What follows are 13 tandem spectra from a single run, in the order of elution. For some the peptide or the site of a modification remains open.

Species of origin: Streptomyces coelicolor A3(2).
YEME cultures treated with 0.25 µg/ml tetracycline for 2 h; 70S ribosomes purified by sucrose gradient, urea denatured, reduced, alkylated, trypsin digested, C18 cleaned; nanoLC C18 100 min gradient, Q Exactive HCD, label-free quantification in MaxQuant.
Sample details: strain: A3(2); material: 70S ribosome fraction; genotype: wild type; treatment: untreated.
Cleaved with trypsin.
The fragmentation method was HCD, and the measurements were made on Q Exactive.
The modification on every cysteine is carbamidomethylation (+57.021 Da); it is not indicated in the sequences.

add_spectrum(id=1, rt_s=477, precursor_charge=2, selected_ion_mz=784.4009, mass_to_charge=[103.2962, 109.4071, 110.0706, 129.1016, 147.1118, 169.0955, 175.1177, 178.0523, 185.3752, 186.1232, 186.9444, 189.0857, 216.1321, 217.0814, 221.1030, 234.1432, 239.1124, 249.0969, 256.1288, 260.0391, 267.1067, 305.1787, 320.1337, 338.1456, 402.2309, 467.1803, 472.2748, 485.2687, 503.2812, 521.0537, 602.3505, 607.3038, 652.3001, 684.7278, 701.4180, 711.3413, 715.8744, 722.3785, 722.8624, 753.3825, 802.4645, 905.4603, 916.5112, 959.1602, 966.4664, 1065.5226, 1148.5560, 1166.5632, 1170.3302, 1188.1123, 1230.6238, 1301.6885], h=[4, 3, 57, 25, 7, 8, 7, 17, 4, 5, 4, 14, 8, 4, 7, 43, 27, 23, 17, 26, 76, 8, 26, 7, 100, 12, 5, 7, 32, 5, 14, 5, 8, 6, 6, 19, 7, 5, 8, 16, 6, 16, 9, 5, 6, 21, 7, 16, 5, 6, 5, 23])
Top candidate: HEAEGKNTVVTPASK, probability 99%
Monoisotopic mass: 1566.8002 Da; Order not shown by the fragments: G5-K6
Assignments:
110.0706: imm H
129.1016: y(1)-H2O
147.1118: y(1)
169.0955: int. PA
186.1232: int. GK
216.1321: y(2)-H2O
234.1432: y(2)
239.1124: a(2)
249.0969: b(2)-H2O
256.1288: int. PAS
267.1067: b(2)
305.1787: y(3)
320.1337: b(3)-H2O
338.1456: b(3)
402.2309: y(4)
467.1803: b(4)
485.2687: y(5)-H2O
503.2812: y(5)
602.3505: y(6)
652.3001: b(6)
701.4180: y(7)
711.3413: b(14)^2
715.8744: y(14)^2
802.4645: y(8)
916.5112: y(9)
966.4664: b(9)
1065.5226: b(10)
1148.5560: b(11)-H2O
1166.5632: b(11)
1301.6885: y(13)

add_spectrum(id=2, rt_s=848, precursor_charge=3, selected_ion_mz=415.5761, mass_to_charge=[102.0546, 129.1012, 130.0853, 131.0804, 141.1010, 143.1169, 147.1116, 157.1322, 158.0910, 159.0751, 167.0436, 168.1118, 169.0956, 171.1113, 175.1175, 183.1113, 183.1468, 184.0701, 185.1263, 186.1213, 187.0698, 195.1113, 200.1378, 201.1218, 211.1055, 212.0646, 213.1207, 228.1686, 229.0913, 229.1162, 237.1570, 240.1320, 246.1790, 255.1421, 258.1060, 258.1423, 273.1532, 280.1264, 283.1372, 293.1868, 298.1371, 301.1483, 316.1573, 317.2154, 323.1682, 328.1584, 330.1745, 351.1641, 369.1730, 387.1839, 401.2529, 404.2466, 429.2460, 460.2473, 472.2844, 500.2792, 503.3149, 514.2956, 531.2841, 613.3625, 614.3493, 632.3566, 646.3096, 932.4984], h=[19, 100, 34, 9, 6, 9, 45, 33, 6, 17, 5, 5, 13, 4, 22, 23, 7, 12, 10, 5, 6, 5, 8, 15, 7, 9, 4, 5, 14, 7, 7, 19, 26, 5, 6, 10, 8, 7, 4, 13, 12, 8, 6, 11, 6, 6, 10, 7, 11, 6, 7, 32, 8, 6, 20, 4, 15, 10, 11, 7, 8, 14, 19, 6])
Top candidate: IAKGSGVEVSAVK, probability 99%
Monoisotopic mass: 1243.7136 Da; Order not shown by the fragments: I1-A2, G4-G6
Assignments:
102.0546: imm E
129.1012: y(1)-H2O
130.0853: y(1)-NH3
147.1116: y(1)
157.1322: a(2)
185.1263: b(2)
228.1686: y(2)-H2O
240.1320: int. VSA-H2O
246.1790: y(2)
255.1421: int. KGS-H2O
258.1423: int. VSA
273.1532: int. KGS
301.1483: int. GSGV
317.2154: y(3)
330.1745: int. KGSG
387.1839: int. EVSA
404.2466: y(4)
500.2792: b(11)^2
503.3149: y(5)
514.2956: b(6)
613.3625: b(7)
614.3493: y(6)-H2O
632.3566: y(6)
932.4984: y(10)

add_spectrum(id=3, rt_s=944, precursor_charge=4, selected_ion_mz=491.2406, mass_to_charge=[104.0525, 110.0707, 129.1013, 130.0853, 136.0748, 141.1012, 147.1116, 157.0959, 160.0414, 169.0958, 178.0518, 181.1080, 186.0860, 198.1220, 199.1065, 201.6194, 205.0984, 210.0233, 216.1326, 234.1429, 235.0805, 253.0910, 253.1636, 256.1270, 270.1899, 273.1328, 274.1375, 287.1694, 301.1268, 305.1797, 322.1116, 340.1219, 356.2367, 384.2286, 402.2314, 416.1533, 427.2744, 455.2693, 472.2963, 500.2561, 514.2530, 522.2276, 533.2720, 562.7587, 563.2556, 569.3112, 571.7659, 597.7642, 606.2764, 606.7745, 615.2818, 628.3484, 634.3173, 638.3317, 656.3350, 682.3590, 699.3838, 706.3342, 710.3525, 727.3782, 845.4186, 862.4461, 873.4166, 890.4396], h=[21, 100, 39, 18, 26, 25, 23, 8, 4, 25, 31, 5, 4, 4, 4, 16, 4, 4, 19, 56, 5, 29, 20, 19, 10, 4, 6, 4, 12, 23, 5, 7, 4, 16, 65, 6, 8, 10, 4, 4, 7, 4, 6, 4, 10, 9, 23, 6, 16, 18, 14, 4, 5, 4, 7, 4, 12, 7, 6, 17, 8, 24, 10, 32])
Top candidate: LRNANSAYHDSVTMPASK, probability 99%
Monoisotopic mass: 1960.9425 Da; Order not shown by the fragments: L1-R2, S6-A7
Assignments:
104.0525: imm M
110.0707: imm H
129.1013: y(1)-H2O
130.0853: y(1)-NH3
136.0748: imm Y
141.1012: int. PA-CO
147.1116: y(1)
169.0958: int. PA
186.0860: int. NA
201.6194: y(4)^2
216.1326: y(2)-H2O
234.1429: y(2)
253.0910: int. HD
253.1636: b(2)-NH3
256.1270: int. PAS
270.1899: b(2)
273.1328: int. YH-CO
287.1694: y(3)-H2O
301.1268: int. YH
305.1797: y(3)
322.1116: int. HDS-H2O
340.1219: int. HDS
356.2367: a(3)
384.2286: b(3)
402.2314: y(4)
416.1533: int. YHD
427.2744: a(4)
455.2693: b(4)
514.2530: b(9)^2
533.2720: y(5)
562.7587: b(10)-H2O^2
563.2556: b(10)-NH3^2
569.3112: b(5)
571.7659: b(10)^2
606.2764: b(11)-H2O^2
606.7745: b(11)-NH3^2
615.2818: b(11)^2
634.3173: y(6)
638.3317: b(6)-H2O
699.3838: a(7)
706.3342: b(13)-H2O^2
710.3525: b(7)-NH3
727.3782: b(7)
862.4461: a(8)
873.4166: b(8)-NH3
890.4396: b(8)

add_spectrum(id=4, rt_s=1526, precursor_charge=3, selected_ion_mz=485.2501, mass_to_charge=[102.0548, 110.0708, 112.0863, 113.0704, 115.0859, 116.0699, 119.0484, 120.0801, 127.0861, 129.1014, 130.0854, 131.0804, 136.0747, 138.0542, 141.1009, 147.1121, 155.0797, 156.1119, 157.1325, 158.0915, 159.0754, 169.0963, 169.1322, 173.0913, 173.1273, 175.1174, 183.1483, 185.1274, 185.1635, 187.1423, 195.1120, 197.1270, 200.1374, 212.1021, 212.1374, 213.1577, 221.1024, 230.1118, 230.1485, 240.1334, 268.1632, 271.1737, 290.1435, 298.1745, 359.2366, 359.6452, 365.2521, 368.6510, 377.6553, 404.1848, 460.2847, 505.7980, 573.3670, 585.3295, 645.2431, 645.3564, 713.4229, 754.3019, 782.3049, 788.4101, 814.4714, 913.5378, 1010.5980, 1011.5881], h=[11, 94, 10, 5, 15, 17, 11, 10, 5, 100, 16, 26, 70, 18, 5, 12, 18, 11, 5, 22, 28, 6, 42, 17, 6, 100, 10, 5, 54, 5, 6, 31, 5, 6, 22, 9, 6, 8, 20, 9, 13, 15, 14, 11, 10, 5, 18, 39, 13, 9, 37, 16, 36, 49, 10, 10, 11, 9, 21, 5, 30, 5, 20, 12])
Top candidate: EDDREHVITALR, probability 98%
Monoisotopic mass: 1452.7321 Da; Order not shown by the fragments: E1-E5, A10-L11
Assignments:
102.0548: a(1)
110.0708: imm H
112.0863: imm R-NH3
158.0915: y(1)-NH3
175.1174: y(1)
271.1737: y(2)-NH3
359.2366: y(3)
460.2847: y(4)
573.3670: y(5)
645.2431: b(5)
754.3019: a(6)
782.3049: b(6)

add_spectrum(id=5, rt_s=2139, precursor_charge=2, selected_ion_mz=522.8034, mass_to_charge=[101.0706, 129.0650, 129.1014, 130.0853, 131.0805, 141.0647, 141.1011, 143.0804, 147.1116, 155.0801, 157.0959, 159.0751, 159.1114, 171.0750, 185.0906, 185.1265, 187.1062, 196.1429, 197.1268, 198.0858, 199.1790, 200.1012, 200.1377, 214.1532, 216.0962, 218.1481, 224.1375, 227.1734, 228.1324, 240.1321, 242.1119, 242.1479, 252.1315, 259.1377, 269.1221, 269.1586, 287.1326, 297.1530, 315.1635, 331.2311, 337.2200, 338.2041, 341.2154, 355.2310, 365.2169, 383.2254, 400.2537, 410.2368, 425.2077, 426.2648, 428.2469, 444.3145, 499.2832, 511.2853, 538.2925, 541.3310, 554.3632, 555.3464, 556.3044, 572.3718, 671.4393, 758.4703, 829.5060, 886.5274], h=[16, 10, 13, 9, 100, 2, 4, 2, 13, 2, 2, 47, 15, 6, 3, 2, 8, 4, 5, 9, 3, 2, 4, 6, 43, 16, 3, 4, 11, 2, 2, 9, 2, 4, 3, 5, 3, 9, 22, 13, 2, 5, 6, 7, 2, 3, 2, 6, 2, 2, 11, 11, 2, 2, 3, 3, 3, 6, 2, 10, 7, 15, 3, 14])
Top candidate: SAGASVQLLAK, probability 99%
Monoisotopic mass: 1043.5975 Da; Order not shown by the fragments: S1-A2
Assignments:
101.0706: imm Q
129.0650: int. AG
129.1014: y(1)-H2O
130.0853: y(1)-NH3
131.0805: a(2)
141.0647: b(2)-H2O
147.1116: y(1)
159.0751: b(2)
159.1114: int. SV-CO
185.1265: int. LA
187.1062: int. SV
198.0858: b(3)-H2O
199.1790: int. LL-CO
200.1012: int. AGA
200.1377: y(2)-H2O
214.1532: int. QL-CO
216.0962: b(3)
218.1481: y(2)
227.1734: int. LL
228.1324: int. VQ
242.1479: int. QL
259.1377: a(4)
269.1221: b(4)-H2O
287.1326: b(4)
297.1530: int. SVQ-H2O
315.1635: int. SVQ
331.2311: y(3)
341.2154: int. VQL
355.2310: int. QLL
426.2648: int. QLLA
428.2469: int. SVQL
444.3145: y(4)
555.3464: y(5)-NH3
572.3718: y(5)
671.4393: y(6)
758.4703: y(7)
829.5060: y(8)
886.5274: y(9)

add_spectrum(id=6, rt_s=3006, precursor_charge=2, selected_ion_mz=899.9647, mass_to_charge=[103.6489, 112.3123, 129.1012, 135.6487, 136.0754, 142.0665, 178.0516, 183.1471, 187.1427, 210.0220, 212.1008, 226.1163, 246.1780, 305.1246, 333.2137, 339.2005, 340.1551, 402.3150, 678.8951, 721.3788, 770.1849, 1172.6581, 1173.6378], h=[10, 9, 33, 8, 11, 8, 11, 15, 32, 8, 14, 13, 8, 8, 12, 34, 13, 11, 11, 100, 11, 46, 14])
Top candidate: NPQTGEPIQIPAGYSVK, probability 90%
Monoisotopic mass: 1797.9261 Da; Order not shown by the fragments: N1-P2, T4-E6, P7-I10, P11-Y14, V16-K17
Assignments:
129.1012: y(1)-H2O
136.0754: imm Y
212.1008: b(2)
226.1163: int. PQ
246.1780: y(2)
333.2137: y(3)
339.2005: int. PIQ
340.1551: b(3)
721.3788: y(7)
1172.6581: y(11)

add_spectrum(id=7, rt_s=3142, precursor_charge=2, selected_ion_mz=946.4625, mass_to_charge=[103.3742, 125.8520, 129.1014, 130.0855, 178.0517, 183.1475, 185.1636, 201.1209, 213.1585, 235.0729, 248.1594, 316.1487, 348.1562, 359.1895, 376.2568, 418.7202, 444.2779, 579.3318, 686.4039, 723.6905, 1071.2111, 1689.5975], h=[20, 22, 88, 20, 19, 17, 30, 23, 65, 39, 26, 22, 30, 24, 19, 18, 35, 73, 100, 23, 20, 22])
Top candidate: LSDAEGAGSM(+15.99)TGLPIVETK, probability 60%
Assignments:
129.1014: y(1)-H2O
130.0855: y(1)-NH3
201.1209: b(2)
248.1594: y(2)
316.1487: b(3)
359.1895: y(3)-H2O
686.4039: y(6)

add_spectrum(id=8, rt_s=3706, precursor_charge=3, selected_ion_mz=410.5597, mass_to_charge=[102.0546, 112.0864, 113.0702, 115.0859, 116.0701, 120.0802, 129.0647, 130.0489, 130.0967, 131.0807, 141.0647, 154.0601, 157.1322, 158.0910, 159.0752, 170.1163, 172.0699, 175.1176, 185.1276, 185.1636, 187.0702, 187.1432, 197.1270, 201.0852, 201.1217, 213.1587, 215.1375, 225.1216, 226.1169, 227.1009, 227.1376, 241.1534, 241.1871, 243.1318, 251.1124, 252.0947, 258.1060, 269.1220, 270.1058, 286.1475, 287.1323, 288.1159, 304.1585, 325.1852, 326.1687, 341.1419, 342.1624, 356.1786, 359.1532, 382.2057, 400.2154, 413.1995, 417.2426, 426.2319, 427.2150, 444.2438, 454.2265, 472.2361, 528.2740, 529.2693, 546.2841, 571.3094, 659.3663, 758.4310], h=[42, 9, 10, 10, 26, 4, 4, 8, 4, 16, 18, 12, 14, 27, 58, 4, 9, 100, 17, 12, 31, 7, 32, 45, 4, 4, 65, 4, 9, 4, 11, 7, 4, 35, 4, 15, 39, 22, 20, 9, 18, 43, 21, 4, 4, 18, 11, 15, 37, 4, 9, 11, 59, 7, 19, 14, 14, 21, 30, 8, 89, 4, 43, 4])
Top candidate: TGEALVIELER, probability 99%
Monoisotopic mass: 1228.6663 Da; Order not shown by the fragments: T1-G2
Assignments:
102.0546: imm E
112.0864: imm R-NH3
131.0807: a(2)
141.0647: b(2)-H2O
157.1322: int. AL-CO
158.0910: y(1)-NH3
159.0752: b(2)
175.1176: y(1)
185.1276: int. AL
185.1636: int. LV-CO
187.0702: int. GE
201.0852: int. EA
213.1587: int. LV
215.1375: int. IE-CO
225.1216: int. IE-H2O
243.1318: int. IE
258.1060: int. GEA
270.1058: b(3)-H2O
286.1475: y(2)-H2O
287.1323: y(2)-NH3
288.1159: b(3)
304.1585: y(2)
341.1419: b(4)-H2O
359.1532: b(4)
400.2154: y(3)-NH3
417.2426: y(3)
444.2438: a(5)
454.2265: b(5)-H2O
472.2361: b(5)
528.2740: y(4)-H2O
546.2841: y(4)
571.3094: b(6)
659.3663: y(5)
758.4310: y(6)

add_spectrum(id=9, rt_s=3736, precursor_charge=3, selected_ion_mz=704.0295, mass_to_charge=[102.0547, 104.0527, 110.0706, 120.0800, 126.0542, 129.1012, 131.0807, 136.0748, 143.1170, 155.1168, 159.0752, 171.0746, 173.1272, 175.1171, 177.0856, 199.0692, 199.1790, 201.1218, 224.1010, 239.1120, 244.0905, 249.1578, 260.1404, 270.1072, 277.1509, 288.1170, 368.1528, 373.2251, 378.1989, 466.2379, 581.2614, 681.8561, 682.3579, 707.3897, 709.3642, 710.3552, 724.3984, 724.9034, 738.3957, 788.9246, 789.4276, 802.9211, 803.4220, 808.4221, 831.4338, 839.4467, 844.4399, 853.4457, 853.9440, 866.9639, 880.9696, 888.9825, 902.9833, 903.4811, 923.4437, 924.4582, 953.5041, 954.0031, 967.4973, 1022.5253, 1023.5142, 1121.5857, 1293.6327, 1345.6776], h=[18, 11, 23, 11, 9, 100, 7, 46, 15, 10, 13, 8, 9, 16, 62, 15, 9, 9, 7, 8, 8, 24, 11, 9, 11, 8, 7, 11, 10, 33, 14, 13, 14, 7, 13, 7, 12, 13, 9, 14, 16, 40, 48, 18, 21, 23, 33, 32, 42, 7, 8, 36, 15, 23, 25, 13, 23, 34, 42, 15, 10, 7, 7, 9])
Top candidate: IYTLMRERELGIETVESA, probability 90%
Monoisotopic mass: 2109.0776 Da; Order not shown by the fragments: I1-Y2, L4-G11, S17-A18
Assignments:
102.0547: imm E
104.0527: imm M
136.0748: imm Y
159.0752: y(2)-H2O
177.0856: y(2)
249.1578: a(2)
277.1509: b(2)
288.1170: y(3)-H2O
378.1989: b(3)
681.8561: b(11)^2
682.3579: b(11)^2 iso1
738.3957: b(12)^2
802.9211: b(13)^2
803.4220: b(13)^2 iso1
844.4399: b(14)-H2O^2
853.4457: b(14)^2
853.9440: b(14)^2 iso1
902.9833: b(15)^2
903.4811: b(15)^2 iso1
967.4973: b(16)^2
1345.6776: b(11)-NH3

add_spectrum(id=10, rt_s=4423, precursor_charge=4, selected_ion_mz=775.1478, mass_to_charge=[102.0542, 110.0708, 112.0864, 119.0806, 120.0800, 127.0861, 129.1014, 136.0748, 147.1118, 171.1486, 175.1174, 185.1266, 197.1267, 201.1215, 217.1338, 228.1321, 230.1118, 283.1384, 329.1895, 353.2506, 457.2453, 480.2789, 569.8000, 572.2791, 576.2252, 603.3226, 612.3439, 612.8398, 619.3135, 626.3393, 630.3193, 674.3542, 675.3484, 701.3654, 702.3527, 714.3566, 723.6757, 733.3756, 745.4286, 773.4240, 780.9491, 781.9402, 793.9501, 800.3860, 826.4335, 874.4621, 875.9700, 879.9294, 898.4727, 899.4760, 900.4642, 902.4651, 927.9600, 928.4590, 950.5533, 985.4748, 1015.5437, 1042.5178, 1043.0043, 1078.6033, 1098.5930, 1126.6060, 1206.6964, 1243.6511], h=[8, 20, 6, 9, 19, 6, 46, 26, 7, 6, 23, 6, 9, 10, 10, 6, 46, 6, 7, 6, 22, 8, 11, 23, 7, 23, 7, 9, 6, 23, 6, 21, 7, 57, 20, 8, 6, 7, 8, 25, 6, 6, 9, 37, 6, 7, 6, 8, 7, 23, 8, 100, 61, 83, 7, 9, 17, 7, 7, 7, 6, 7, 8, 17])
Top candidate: FLRADAVEILDPSKDRIEAPCPFAGPGR, probability 90%
Monoisotopic mass: 3096.5815 Da; Order not shown by the fragments: F1-D5, P12-D15, R16-C21, P22-F23, A24-G25, P26-G27
Assignments:
102.0542: imm E
112.0864: imm R-NH3
120.0800: imm F
175.1174: y(1)
283.1384: int. AGPG
329.1895: y(3)
457.2453: y(5)
603.3226: b(5)
674.3542: b(6)
701.3654: y(7)
714.3566: y(13)^2
745.4286: a(7)
773.4240: b(7)
902.4651: b(8)
927.9600: y(17)^2
928.4590: y(17)^2 iso1
985.4748: y(18)^2
1015.5437: b(9)
1243.6511: b(11)

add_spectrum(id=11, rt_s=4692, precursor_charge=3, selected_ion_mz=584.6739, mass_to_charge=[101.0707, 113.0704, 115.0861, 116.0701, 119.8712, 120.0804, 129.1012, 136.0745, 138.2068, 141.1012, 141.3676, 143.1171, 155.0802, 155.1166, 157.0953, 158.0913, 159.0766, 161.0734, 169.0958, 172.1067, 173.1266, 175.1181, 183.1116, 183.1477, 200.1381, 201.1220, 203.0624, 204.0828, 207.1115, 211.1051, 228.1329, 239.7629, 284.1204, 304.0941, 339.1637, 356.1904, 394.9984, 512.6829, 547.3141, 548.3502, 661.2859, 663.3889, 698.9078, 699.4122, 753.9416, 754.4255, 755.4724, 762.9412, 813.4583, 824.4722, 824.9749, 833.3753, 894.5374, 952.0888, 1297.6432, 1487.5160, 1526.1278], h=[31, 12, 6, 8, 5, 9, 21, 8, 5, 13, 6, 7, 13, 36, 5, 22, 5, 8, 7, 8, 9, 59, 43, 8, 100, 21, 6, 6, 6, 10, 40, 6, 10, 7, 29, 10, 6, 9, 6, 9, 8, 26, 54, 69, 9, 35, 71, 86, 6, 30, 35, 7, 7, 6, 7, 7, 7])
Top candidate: NLQATEALRPLLSAVR, probability 90%
Monoisotopic mass: 1751.0054 Da; Order not shown by the fragments: N1-L2, T5-E6, A7-R9, P10-V15
Assignments:
101.0707: imm Q
158.0913: y(1)-NH3
159.0766: int. SA
173.1266: int. LS-CO
175.1181: y(1)
183.1116: int. LS-H2O
200.1381: a(2)
201.1220: int. LS
211.1051: b(2)-NH3
228.1329: b(2)
339.1637: b(3)-NH3
356.1904: b(3)
548.3502: y(10)^2
663.3889: y(12)^2
698.9078: y(13)^2
699.4122: y(13)^2 iso1
753.9416: y(14)-H2O^2
754.4255: y(14)-NH3^2
755.4724: y(7)
762.9412: y(14)^2
894.5374: y(8)-NH3

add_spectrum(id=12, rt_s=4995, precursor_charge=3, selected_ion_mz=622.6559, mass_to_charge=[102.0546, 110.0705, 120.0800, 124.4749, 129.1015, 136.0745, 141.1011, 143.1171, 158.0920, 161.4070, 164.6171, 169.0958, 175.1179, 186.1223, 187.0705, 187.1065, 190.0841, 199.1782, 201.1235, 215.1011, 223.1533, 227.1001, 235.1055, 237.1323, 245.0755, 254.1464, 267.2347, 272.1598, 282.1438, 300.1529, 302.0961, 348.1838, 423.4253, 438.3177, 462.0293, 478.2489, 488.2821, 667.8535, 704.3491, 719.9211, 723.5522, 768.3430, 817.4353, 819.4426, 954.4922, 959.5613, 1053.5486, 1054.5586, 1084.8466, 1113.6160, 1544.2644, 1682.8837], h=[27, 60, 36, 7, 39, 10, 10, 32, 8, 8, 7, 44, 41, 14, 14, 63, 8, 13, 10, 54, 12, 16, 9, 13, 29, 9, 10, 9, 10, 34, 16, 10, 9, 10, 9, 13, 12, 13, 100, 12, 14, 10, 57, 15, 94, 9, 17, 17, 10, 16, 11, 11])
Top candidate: VDEGIEGLVHISELAER, probability 90%
Monoisotopic mass: 1864.9531 Da; Order not shown by the fragments: V1-D2, E3-V9, S12-E13, L14-E16
Assignments:
102.0546: imm E
110.0705: imm H
158.0920: y(1)-NH3
175.1179: y(1)
187.0705: int. EG
187.1065: a(2)
201.1235: int. IS
215.1011: b(2)
237.1323: int. VH
245.0755: int. DE
282.1438: int. EGI-H2O
300.1529: int. EGI
302.0961: int. DEG
488.2821: y(4)
667.8535: y(12)-H2O^2
704.3491: y(6)
817.4353: y(7)
954.4922: y(8)

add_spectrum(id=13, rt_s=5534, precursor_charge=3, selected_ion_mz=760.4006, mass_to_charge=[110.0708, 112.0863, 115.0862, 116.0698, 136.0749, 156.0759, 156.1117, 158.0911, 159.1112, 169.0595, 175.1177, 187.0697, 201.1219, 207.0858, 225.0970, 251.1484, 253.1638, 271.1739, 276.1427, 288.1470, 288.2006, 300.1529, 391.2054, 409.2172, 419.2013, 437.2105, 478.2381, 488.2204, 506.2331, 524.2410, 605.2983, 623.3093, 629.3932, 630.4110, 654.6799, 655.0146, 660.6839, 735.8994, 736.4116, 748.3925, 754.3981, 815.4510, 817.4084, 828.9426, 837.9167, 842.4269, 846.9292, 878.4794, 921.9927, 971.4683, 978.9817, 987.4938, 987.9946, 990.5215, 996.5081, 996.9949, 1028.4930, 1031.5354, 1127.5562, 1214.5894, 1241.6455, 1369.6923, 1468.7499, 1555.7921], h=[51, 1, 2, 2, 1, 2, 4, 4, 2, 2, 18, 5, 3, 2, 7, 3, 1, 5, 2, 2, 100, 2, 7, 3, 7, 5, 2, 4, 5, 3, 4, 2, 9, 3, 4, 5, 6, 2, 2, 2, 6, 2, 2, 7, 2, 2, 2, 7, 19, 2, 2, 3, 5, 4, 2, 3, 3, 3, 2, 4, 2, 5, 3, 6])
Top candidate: EGIHSVGELVARSEADLLDIR, probability 99%
Monoisotopic mass: 2278.1917 Da; Order not shown by the fragments: E1-G2, G7-R12, S13-E14, A15-D16, L17-D19
Assignments:
110.0708: imm H
112.0863: imm R-NH3
158.0911: y(1)-NH3
169.0595: b(2)-H2O
175.1177: y(1)
187.0697: b(2)
207.0858: int. HS-H2O
225.0970: int. HS
251.1484: int. IH
271.1739: y(2)-NH3
288.2006: y(2)
300.1529: b(3)
409.2172: a(4)
419.2013: b(4)-H2O
437.2105: b(4)
506.2331: b(5)-H2O
524.2410: b(5)
605.2983: b(6)-H2O
623.3093: b(6)
629.3932: y(5)
660.6839: y(18)^3
754.3981: p-H2O^3
815.4510: y(7)
828.9426: y(15)^2
878.4794: y(16)^2
921.9927: y(17)^2
987.4938: b(19)-H2O^2
987.9946: b(19)-H2O^2 iso1
990.5215: y(18)^2
1031.5354: y(9)
1241.6455: y(11)-NH3